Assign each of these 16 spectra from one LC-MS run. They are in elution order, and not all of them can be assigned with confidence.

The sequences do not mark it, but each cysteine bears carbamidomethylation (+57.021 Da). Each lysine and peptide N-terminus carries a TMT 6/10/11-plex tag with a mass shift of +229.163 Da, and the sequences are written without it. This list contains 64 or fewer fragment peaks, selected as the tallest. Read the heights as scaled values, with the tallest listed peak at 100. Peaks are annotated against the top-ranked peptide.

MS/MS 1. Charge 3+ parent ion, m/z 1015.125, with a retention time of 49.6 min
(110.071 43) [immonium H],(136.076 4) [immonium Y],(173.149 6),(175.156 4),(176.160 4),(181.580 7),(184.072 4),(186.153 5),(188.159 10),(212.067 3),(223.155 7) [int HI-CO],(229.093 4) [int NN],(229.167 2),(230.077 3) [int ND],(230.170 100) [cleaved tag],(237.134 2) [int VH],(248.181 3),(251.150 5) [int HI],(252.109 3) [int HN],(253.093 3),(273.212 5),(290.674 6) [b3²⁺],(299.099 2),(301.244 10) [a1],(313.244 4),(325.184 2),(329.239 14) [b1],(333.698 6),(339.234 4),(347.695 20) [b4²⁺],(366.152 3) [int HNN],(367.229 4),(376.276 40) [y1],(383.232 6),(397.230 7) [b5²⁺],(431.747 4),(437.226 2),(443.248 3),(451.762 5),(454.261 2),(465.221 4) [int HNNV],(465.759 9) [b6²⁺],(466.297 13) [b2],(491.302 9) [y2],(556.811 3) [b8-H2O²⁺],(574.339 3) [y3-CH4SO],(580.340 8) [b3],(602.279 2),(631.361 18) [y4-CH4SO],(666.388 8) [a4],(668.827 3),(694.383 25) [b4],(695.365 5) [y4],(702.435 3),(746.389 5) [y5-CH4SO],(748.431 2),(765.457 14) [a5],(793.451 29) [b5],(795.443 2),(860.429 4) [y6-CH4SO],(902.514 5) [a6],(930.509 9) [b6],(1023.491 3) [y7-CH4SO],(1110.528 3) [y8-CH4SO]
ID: VHNNVHISANS[+79.9663]NDGTSYNN[+0.9840]GM[+15.9949]DK [45%]; VHNNVHIS[+79.9663]ANSNDGTSYNNGM[+15.9949]DK isolated at M+1 [5%]; VHNNVHISANS[+79.9663]N[+0.9840]DGTSYNNGM[+15.9949]DK [5%]; VHNNVHISAN[+0.9840]S[+79.9663]NDGTSYNNGM[+15.9949]DK [5%]; something else [40%]

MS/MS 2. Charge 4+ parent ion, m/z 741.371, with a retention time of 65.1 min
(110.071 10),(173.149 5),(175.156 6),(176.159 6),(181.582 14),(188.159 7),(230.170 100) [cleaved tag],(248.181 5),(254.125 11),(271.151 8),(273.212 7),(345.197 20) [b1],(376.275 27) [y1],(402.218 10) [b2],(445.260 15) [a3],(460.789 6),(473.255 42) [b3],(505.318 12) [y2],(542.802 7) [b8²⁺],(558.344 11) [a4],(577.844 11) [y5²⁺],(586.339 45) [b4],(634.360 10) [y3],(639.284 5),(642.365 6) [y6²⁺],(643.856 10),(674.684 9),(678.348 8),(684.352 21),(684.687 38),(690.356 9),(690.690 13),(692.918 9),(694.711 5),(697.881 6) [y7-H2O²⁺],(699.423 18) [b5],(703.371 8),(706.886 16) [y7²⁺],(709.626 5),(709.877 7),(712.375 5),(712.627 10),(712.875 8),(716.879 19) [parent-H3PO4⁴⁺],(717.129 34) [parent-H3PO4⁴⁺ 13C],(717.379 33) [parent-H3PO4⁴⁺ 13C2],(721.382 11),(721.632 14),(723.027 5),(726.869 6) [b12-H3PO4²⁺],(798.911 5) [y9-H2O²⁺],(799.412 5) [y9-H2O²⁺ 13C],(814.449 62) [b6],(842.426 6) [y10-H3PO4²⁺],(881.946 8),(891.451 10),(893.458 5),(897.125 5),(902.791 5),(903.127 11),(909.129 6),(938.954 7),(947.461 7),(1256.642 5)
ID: DGAIIN[+0.9840]NRPS[+79.9663]SDEEYKEEK [85%]; something else [15%]
Share of listed intensity explained: 60%; Source protein: Niemann-Pick type C1-related protein (NCR1, Q8I266)

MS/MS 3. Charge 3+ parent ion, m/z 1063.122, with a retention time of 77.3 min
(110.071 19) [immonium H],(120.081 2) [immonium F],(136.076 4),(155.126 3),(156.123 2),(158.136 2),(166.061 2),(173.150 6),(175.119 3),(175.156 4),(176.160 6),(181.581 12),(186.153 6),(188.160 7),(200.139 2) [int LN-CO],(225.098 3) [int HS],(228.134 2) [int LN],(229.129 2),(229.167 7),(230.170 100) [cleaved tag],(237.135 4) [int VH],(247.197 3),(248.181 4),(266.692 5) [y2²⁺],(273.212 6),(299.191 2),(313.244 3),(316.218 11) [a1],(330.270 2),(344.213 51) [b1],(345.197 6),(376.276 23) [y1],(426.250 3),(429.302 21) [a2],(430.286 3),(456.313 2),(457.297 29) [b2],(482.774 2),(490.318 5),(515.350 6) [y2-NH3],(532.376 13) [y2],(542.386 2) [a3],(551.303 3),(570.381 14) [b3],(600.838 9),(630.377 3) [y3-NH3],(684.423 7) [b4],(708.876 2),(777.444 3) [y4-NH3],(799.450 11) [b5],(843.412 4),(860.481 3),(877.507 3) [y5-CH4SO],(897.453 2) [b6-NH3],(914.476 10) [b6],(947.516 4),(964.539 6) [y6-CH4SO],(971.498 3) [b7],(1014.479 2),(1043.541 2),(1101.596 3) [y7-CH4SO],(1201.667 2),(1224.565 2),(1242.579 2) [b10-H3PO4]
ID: NILNDDGS[+79.9663]SDGNDT[+79.9663]DVHSM[+15.9949]FDRK isolated at M+1 [25%]; NILNDDGSS[+79.9663]DGNDT[+79.9663]DVHSM[+15.9949]FDRK isolated at M+1 [20%]; NILNDDGS[+79.9663]SDGNDTDVHS[+79.9663]M[+15.9949]FDRK isolated at M+1 [15%]; NILNDDGSS[+79.9663]DGNDTDVHS[+79.9663]M[+15.9949]FDRK isolated at M+1 [15%]; something else [25%]
Localization is not certain.

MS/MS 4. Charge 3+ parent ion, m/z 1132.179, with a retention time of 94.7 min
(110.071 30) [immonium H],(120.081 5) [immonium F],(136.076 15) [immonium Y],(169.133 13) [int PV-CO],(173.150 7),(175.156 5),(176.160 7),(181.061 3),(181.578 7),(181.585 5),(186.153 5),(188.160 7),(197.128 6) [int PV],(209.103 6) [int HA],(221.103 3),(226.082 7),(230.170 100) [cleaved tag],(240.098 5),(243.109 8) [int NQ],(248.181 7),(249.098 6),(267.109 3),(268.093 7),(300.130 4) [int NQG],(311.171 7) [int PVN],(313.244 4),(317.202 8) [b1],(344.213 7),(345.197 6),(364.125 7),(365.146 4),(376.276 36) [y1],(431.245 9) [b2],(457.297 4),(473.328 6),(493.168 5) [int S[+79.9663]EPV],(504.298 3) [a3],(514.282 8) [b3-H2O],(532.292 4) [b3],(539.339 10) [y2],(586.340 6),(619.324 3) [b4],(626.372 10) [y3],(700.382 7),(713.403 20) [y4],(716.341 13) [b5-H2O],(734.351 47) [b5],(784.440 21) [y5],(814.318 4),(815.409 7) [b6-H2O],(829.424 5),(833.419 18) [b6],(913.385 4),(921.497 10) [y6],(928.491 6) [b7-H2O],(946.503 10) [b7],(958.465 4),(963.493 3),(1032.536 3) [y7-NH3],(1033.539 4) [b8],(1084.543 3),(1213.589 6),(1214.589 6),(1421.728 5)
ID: SNTSDVLSS[+79.9663]EPVNQGFY[+79.9663]EQHASSYK isolated at M+2 [80%]; SNTSDVLS[+79.9663]S[+79.9663]EPVNQGFYEQHASSYK isolated at M+2 [10%]; SNTSDVLS[+79.9663]SEPVNQGFY[+79.9663]EQHASSYK isolated at M+2 [10%]
Localization is not certain.
Source protein: Probable ATP-dependent 6-phosphofructokinase (PF3D7_0915400, Q8I2Z8)

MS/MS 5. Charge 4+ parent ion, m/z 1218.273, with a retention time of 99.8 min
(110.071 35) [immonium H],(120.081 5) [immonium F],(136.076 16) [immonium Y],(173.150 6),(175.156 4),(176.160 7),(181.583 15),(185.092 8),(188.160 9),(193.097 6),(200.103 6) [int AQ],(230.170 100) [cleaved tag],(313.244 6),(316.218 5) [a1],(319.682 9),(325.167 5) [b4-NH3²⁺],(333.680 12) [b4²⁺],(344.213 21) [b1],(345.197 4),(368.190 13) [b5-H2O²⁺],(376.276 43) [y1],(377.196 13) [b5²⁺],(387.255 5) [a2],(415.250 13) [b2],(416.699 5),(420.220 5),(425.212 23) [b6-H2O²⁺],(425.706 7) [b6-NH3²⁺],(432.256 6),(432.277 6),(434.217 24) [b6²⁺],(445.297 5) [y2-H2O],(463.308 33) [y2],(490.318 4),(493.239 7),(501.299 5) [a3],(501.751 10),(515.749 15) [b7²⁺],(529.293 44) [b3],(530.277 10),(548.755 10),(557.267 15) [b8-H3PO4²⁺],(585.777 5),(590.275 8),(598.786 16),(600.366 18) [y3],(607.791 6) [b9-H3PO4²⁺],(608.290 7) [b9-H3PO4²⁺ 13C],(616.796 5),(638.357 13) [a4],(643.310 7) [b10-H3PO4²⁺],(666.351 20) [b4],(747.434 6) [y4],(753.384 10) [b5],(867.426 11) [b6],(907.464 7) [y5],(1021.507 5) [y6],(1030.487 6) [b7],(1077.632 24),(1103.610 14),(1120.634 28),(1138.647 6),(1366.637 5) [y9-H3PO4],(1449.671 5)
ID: NANHSNYT[+79.9663]TAQATTNGYEAIGENTFEHGTS[+79.9663]FENCFHSK isolated at M+2 [35%]; NANHSNYT[+79.9663]TAQAT[+79.9663]TNGYEAIGENTFEHGTSFENCFHSK isolated at M+2 [10%]; NANHSNYT[+79.9663]TAQATTNGYEAIGENTFEHGT[+79.9663]SFENCFHSK isolated at M+2 [10%]; NANHSNYT[+79.9663]TAQATT[+79.9663]NGYEAIGENTFEHGTSFENCFHSK isolated at M+2 [10%]; something else [35%]
Localization is not certain.

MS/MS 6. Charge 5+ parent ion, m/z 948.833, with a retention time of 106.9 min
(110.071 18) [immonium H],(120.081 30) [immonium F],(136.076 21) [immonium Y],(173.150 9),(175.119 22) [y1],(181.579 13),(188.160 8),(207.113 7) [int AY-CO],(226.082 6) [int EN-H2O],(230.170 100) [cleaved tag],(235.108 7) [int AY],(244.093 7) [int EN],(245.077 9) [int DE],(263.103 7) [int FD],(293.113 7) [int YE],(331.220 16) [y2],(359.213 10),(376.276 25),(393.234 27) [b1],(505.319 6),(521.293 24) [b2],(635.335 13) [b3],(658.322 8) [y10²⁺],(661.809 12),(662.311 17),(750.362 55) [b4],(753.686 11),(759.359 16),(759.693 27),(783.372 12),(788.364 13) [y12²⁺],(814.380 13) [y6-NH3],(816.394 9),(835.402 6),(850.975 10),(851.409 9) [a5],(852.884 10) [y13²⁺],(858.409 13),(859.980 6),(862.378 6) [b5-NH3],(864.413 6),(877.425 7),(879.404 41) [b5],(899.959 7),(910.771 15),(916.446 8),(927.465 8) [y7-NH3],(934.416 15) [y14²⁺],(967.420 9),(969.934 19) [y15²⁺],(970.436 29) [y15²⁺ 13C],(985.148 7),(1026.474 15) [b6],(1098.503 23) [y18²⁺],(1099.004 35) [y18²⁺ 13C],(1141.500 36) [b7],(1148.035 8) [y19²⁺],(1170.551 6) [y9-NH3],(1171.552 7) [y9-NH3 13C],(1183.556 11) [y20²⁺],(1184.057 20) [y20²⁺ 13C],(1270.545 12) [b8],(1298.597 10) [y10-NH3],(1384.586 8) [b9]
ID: YQNDEFDENVS[+79.9663]HKNDAVGSIAYEMEQNEINEQERR isolated at M+1 [98%]
Share of listed intensity explained: 73%; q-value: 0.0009; Source protein: Zinc finger protein, putative (PF3D7_0308100, O77322)

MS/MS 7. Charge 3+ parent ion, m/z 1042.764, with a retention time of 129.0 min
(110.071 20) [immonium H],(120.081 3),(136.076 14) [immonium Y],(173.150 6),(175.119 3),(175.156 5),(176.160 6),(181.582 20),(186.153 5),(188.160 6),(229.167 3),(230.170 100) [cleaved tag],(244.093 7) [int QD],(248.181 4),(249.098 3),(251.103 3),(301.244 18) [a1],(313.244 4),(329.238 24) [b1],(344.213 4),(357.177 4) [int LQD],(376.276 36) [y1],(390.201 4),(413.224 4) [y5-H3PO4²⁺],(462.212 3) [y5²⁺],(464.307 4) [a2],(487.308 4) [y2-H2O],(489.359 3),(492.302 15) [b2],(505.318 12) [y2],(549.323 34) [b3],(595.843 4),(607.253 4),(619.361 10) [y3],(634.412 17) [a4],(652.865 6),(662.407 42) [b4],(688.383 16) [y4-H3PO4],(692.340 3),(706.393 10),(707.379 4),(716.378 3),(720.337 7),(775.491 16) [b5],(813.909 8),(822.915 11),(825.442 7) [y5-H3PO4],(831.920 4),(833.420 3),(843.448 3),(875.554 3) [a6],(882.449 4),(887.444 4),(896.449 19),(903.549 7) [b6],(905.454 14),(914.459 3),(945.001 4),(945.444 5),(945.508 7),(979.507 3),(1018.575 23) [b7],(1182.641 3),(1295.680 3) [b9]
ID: VYGILQDYNSDS[+79.9663]NES[+79.9663]EHS[+79.9663]NEK [30%]; VYGILQDYNS[+79.9663]DSNES[+79.9663]EHS[+79.9663]NEK [25%]; VYGILQDYNS[+79.9663]DS[+79.9663]NESEHS[+79.9663]NEK [25%]; something else [20%]
Localization is not certain.
Source protein: Peptidyl-prolyl cis-trans isomerase (PF3D7_0930600.1, Q8I2K8)

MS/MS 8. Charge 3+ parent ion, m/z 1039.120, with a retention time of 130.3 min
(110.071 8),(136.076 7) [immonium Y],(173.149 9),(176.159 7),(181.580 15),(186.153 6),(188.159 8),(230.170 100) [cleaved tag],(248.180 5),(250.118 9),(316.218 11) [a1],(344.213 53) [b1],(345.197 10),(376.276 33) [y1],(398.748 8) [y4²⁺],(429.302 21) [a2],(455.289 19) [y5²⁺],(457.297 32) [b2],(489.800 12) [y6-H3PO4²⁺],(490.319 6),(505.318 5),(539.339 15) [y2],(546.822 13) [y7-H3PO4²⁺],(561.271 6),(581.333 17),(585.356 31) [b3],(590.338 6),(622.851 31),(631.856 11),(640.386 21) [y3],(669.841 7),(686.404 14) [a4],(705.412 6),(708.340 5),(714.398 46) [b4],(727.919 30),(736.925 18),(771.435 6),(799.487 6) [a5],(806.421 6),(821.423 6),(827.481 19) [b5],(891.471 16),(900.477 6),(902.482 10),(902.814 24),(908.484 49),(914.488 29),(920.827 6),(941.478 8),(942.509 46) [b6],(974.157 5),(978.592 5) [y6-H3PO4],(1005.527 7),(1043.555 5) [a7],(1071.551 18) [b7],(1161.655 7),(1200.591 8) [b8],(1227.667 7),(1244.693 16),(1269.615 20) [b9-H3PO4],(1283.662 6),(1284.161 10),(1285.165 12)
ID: NIQEIDEES[+79.9663]PLT[+79.9663]S[+79.9663]NS[+79.9663]LRTYK [95%]
Share of listed intensity explained: 55%; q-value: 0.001; Source protein: Dual 3',5'-cyclic-AMP and -GMP phosphodiesterase beta (PDEbeta, Q8I6Z7)

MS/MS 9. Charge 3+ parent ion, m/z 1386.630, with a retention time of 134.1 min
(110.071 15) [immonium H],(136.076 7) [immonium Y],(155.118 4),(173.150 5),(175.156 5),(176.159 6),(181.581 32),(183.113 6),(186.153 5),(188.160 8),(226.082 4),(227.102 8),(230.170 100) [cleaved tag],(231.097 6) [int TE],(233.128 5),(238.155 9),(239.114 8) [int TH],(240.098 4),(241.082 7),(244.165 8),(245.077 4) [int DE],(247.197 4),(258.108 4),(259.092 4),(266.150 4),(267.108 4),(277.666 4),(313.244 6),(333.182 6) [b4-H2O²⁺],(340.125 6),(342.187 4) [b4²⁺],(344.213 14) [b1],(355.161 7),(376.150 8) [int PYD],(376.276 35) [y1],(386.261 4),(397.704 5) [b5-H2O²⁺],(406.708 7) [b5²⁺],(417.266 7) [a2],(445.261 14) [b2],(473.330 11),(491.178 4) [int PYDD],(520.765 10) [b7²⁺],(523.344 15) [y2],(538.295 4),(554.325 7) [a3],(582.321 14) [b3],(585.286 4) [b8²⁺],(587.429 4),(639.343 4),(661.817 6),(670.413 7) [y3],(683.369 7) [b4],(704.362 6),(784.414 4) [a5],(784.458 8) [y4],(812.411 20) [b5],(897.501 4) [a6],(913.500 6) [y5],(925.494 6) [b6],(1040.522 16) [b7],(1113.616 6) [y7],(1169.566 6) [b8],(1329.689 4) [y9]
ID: NTHTELDETSIQNNLDS[+79.9663]PYDDDSESLENFFK isolated at M+2 [70%]; NTHTELDETS[+79.9663]IQNNLDSPYDDDSESLENFFK isolated at M+2 [10%]; NTHTELDETSIQNNLDSPY[+79.9663]DDDSESLENFFK isolated at M+2 [5%]; NTHTELDET[+79.9663]SIQNNLDSPYDDDSESLENFFK isolated at M+2 [5%]
Localization is not certain.
Source protein: Nucleolar complex protein 2, putative (PF3D7_1340300, Q8IDT3)

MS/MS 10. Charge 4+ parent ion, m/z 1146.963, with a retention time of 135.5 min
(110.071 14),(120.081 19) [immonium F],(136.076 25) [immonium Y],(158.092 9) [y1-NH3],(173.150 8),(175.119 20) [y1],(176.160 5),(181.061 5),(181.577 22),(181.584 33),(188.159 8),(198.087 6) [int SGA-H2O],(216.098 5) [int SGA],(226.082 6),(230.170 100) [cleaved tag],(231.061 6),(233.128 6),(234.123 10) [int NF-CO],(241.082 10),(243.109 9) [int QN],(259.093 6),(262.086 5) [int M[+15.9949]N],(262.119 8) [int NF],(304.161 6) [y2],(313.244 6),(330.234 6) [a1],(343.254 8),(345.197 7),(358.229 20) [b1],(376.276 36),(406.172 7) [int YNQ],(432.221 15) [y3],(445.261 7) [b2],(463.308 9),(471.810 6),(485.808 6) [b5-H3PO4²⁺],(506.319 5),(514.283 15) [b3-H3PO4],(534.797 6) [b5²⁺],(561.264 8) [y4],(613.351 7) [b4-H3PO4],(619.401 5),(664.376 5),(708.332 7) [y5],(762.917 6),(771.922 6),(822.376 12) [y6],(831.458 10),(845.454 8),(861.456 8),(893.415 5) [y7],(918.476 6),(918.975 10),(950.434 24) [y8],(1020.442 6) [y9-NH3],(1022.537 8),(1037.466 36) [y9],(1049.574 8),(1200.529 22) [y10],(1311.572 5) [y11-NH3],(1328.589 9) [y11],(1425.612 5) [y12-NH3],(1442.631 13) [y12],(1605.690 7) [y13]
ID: QSS[+79.9663]VKS[+79.9663]QNNAS[+79.9663]GENFS[+79.9663]QM[+15.9949]NFYNQYSGANFEQER [85%]; something else [15%]
Share of listed intensity explained: 62%; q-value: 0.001; Source protein: Inner membrane complex protein 1c, putative (PF3D7_1003600, Q8IK01)

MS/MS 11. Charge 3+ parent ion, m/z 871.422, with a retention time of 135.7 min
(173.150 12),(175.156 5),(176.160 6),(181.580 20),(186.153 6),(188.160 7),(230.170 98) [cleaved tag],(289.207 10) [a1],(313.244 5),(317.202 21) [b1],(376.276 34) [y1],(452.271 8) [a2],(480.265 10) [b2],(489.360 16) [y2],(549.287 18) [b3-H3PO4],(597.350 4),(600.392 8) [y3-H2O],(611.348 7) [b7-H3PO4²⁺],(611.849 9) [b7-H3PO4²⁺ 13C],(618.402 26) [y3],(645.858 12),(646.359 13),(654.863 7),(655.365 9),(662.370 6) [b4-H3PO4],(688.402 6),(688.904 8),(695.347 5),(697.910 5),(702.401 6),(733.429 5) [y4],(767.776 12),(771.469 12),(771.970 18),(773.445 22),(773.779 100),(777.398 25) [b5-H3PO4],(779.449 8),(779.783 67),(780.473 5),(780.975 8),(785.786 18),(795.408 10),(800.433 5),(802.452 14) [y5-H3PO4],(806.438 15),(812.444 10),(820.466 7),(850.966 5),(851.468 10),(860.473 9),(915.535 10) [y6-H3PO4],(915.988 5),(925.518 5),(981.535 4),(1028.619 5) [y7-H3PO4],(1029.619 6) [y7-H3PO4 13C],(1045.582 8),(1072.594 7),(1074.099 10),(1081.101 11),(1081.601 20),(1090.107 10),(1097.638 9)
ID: SYS[+79.9663]LDSKS[+79.9663]IIS[+79.9663]DELK [85%]; SYS[+79.9663]LDS[+79.9663]KSIIS[+79.9663]DELK [10%]
Localization is not certain.
Share of listed intensity explained: 37%; Source protein: Basal complex transmembrane protein 1 (PF3D7_0611600, C6KSW1)

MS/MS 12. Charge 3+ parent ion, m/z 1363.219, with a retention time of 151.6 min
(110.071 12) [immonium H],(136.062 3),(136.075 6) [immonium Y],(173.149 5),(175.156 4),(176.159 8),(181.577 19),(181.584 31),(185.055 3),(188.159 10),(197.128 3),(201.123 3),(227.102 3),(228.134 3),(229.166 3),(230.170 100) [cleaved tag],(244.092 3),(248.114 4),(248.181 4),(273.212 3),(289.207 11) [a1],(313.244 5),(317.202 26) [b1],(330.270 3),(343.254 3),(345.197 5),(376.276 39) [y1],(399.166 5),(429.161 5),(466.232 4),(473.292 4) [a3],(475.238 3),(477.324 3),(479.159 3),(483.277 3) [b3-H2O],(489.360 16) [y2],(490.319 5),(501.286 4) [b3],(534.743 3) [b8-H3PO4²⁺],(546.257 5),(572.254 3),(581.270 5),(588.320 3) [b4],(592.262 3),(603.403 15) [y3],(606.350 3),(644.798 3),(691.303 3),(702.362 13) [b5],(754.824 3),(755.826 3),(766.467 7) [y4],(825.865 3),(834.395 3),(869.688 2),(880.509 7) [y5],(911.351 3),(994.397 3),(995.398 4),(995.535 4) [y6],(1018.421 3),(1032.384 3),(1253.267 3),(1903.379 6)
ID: SPSSNCS[+79.9663]HNSQEY[+79.9663]S[+79.9663]MDLIDDLNEDNYNLK [30%]; SPSSNCS[+79.9663]HNS[+79.9663]QEYS[+79.9663]MDLIDDLNEDNYNLK [30%]; SPSSNCS[+79.9663]HNS[+79.9663]QEY[+79.9663]SMDLIDDLNEDNYNLK [20%]; something else [20%]
Localization is not certain.
Source protein: Uncharacterized protein (PF3D7_1227700, Q8I5E1)

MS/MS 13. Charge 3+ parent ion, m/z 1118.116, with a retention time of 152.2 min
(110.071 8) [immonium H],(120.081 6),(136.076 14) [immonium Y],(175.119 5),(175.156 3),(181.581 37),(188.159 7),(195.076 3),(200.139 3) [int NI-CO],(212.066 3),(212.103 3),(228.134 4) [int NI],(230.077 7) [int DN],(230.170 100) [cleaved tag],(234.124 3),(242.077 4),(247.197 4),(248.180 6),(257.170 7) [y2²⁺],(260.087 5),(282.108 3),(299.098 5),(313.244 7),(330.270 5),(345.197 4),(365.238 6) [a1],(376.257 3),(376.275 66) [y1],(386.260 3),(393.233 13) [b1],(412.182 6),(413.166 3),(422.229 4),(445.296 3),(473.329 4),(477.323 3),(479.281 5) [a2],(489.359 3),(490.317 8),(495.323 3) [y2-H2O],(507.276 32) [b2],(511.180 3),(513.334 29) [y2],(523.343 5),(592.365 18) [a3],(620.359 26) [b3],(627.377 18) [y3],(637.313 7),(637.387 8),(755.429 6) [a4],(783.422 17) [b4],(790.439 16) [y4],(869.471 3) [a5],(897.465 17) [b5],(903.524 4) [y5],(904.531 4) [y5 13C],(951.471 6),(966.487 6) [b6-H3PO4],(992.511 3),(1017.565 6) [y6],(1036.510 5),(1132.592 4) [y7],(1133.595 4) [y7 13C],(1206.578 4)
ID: YNIYNS[+79.9663]S[+79.9663]TS[+79.9663]PDNS[+79.9663]DIDNLYNHK [30%]; YNIYNS[+79.9663]S[+79.9663]T[+79.9663]S[+79.9663]PDNSDIDNLYNHK [25%]; YNIYNS[+79.9663]ST[+79.9663]S[+79.9663]PDNS[+79.9663]DIDNLYNHK [20%]; YNIYNSS[+79.9663]T[+79.9663]S[+79.9663]PDNS[+79.9663]DIDNLYNHK [15%]
Localization is not certain.
Source protein: RNA helicase (PF3D7_1364300, A0A5K1K9B8)

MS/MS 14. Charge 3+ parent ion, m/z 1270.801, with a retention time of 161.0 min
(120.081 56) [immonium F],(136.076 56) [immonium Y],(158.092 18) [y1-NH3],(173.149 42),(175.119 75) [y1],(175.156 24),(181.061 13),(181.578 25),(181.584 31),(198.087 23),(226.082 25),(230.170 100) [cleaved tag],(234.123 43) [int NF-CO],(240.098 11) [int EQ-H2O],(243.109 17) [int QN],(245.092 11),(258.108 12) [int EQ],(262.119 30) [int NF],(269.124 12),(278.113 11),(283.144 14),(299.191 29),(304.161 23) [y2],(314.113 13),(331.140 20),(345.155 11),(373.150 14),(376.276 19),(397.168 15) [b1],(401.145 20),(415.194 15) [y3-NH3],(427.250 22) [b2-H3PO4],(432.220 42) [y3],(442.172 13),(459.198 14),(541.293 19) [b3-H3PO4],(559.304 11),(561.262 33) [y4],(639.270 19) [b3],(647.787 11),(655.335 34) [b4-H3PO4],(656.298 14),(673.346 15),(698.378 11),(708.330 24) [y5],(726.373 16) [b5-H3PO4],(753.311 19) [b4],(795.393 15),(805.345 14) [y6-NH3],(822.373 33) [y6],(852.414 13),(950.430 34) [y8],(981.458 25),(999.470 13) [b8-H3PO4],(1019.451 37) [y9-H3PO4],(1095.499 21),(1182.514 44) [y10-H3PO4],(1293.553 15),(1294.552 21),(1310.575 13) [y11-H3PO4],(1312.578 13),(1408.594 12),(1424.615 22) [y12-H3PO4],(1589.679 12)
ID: S[+79.9663]QNNASGENFS[+79.9663]QMNFY[+79.9663]NQYS[+79.9663]GANFEQER [70%]; S[+79.9663]QNNAS[+79.9663]GENFS[+79.9663]QMNFYNQYS[+79.9663]GANFEQER [25%]; S[+79.9663]QNNAS[+79.9663]GENFSQMNFY[+79.9663]NQYS[+79.9663]GANFEQER [5%]
Localization is not certain.
Source protein: Inner membrane complex protein 1c, putative (PF3D7_1003600, Q8IK01)

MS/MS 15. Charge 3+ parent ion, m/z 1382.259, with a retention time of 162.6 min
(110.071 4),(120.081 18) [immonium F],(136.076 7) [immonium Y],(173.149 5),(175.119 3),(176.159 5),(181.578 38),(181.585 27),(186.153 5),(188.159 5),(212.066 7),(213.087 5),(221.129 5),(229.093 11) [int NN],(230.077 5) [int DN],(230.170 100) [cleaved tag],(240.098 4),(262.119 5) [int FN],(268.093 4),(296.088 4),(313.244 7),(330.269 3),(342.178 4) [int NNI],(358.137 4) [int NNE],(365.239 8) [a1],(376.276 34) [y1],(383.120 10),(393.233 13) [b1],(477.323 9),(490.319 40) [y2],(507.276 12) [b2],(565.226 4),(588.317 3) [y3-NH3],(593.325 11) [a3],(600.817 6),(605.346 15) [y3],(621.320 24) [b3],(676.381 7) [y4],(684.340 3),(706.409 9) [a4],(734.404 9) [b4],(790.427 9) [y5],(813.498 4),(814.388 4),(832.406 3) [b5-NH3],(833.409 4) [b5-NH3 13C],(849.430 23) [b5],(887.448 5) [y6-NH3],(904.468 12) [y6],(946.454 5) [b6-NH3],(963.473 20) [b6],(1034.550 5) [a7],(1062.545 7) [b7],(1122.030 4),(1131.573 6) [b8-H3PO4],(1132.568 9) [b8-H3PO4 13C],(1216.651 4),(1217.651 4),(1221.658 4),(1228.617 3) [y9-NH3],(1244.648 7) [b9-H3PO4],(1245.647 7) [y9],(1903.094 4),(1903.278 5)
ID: YNNIDNVS[+79.9663]IS[+79.9663]S[+79.9663]EDINNETFFNNNINNADNK [30%]; YNNIDNVS[+79.9663]ISS[+79.9663]EDINNET[+79.9663]FFNNNINNADNK [30%]; YNNIDNVS[+79.9663]IS[+79.9663]SEDINNET[+79.9663]FFNNNINNADNK [30%]
Localization is not certain.
Source protein: Uncharacterized protein (PF3D7_0105600, Q8I285)

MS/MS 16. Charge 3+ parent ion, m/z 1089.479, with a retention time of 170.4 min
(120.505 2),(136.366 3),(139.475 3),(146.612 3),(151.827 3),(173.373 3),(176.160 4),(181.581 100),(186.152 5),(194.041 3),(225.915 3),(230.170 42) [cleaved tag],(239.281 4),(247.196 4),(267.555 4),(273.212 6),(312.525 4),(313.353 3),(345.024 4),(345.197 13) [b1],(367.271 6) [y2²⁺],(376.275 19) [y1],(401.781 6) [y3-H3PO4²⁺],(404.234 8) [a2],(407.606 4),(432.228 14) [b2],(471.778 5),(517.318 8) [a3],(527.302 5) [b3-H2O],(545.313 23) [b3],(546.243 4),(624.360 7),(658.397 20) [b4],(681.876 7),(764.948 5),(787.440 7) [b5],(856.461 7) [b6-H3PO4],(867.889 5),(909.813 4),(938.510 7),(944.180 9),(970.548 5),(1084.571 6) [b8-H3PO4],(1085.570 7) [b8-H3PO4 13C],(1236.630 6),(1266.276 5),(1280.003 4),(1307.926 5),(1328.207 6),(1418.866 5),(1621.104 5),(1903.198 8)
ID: DSLLES[+79.9663]IDM[+15.9949]S[+79.9663]VLDS[+79.9663]NFDS[+79.9663]KK [50%]; DSILES[+79.9663]IDM[+15.9949]S[+79.9663]VLDS[+79.9663]NFDS[+79.9663]KK [50%]
The I/L forms fit the peaks equally well.

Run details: Species of origin: Plasmodium falciparum 3D7. Cleaved with trypsin. Spectra were acquired by HCD fragmentation; the instrument was Orbitrap Eclipse.